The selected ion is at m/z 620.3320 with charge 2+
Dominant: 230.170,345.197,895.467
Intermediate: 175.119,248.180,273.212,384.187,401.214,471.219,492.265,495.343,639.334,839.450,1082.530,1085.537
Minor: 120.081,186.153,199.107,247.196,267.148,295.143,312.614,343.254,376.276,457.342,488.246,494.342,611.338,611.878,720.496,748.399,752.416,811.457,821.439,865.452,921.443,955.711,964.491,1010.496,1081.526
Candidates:
  [+229.1629]-N[+0.9840]FFLSPER (99%)
Mods: a TMT 6/10/11-plex tag on the N-terminus and deamidation on N1; Mass error: -0.3 ppm; Cleavages seen: 6 of 7; Residues whose order the peaks leave open: P6-E7
Fragment ions: y1 = 175.119; y3 = 401.214; y4 = 488.246; y6 = 748.399; y7 = 895.467; b1 = 345.197; b2 = 492.265; b3 = 639.334; b4 = 752.416; b5 = 839.450; y3-NH3 = 384.187; y4-NH3 = 471.219; b5-H2O = 821.439; a5 = 811.457; int(FF-CO) = 267.148; int(FF) = 295.143; imm(F) = 120.081; whole tag = 230.170

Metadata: Digested with trypsin. Mass spectrometer: Orbitrap Fusion Lumos.